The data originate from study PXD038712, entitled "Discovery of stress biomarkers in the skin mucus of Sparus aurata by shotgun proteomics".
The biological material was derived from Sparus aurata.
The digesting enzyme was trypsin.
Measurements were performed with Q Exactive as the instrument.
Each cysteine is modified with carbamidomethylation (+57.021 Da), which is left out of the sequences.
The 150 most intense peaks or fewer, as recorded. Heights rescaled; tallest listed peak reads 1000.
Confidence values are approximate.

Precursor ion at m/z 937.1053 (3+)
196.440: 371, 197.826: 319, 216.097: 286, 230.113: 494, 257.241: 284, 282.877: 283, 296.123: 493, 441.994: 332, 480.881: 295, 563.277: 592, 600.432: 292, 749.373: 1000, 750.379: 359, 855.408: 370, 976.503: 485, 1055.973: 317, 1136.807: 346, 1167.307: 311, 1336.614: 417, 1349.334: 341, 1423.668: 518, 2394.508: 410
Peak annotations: 216.097 is int(QS), 230.113 is b2, 563.277 is y5, 749.373 is y7, 750.379 is y7 13C, 976.503 is y9, 1336.614 is y13, 1423.668 is y14
Match: TQSQEDLSAPSELSGSTDNLSVNSNTK
ID confidence: 0.60
Alternatives: nothing close